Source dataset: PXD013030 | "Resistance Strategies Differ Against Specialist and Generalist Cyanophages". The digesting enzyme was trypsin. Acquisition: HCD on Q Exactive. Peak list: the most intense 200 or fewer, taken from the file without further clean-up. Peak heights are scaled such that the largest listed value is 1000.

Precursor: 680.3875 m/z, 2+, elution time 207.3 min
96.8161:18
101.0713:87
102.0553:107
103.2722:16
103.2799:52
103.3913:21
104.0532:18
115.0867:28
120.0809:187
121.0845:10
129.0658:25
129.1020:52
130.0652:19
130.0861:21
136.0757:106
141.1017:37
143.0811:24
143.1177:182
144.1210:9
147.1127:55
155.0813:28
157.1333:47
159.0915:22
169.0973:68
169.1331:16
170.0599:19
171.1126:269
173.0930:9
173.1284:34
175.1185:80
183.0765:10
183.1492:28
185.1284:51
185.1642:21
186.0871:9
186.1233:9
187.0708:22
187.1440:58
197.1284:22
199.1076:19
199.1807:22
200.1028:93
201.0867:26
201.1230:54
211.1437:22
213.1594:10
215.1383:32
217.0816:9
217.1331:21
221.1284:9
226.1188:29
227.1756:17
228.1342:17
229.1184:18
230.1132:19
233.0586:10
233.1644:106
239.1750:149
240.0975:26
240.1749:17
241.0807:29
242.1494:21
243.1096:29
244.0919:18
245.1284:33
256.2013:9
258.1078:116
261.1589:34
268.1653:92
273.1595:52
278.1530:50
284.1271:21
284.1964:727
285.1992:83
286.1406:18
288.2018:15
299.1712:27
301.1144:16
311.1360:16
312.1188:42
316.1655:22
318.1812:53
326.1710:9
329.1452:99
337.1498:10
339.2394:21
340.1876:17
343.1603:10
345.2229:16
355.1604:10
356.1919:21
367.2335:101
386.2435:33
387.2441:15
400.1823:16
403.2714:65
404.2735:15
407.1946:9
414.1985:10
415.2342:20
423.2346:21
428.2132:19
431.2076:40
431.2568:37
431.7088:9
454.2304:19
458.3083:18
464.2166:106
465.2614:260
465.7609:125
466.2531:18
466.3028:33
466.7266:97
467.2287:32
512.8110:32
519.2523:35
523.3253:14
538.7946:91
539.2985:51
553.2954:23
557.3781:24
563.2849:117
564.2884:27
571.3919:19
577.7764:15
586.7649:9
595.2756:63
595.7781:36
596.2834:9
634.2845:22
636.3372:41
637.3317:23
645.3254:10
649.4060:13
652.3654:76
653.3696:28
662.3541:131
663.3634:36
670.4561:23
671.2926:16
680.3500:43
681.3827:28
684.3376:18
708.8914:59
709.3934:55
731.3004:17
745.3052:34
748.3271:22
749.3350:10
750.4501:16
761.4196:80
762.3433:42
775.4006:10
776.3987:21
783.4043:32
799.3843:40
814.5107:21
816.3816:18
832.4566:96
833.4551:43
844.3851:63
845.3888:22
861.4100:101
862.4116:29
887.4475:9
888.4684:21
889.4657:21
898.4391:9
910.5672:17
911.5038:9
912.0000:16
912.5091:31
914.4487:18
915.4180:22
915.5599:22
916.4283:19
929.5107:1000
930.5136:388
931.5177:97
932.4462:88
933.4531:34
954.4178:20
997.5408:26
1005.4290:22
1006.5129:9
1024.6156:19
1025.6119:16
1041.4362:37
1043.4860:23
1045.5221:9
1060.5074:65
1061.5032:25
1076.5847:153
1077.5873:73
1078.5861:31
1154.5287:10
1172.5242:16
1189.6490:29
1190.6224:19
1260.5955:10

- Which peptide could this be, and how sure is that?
  GLLFPAVVVGEMK
Match confidence: 0.99

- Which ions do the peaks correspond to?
  102.0553 is E immonium, 104.0532 is M immonium, 120.0809 is F immonium, 121.0845 is F immonium isotope, 129.1020 is y1-H2O, 130.0861 is y1-NH3, 141.1017 is internal-PA-CO, 143.1177 is a2, 144.1210 is a2 isotope, 147.1127 is y1, 169.0973 is internal-PA, 171.1126 is b2, 187.0708 is internal-GE, 199.1807 is internal-LL-CO, 217.1331 is internal-FP-CO, 227.1756 is internal-LL, 233.1644 is internal-LF-CO, 245.1284 is internal-FP, 256.2013 is a3, 261.1589 is internal-LF, 268.1653 is internal-PAV, 278.1530 is y2, 284.1964 is b3, 285.1992 is b3 isotope, 286.1406 is internal-VGE, 316.1655 is internal-FPA, 367.2335 is internal-PAVV, 407.1946 is y3, 415.2342 is internal-FPAV, 464.2166 is y4, 465.2614 is y9^2+, 465.7609 is y9^2+ isotope, 466.3028 is internal-PAVVV, 523.3253 is internal-PAVVVG, 538.7946 is y10^2+, 539.2985 is y10^2+ isotope, 563.2849 is y5, 564.2884 is y5 isotope, 645.3254 is y6-NH3, 662.3541 is y6, 663.3634 is y6 isotope, 761.4196 is y7, 832.4566 is y8, 833.4551 is y8 isotope, 911.5038 is y9-H2O, 929.5107 is y9, 930.5136 is y9 isotope, 931.5177 is y9 2nd isotope, 1076.5847 is y10, 1077.5873 is y10 isotope, 1078.5861 is y10 2nd isotope

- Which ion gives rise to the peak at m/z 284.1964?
  m/z 284.1964: b3, the first 3 residues (GLL), charge 1+.

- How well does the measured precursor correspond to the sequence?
  Error -2.0 ppm vs. calculated m/z 680.3889.

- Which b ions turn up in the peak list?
  b2 and b3.

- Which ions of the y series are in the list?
  y1, y2, y3, y4, y5, y6, y7, y8, y9 and y10.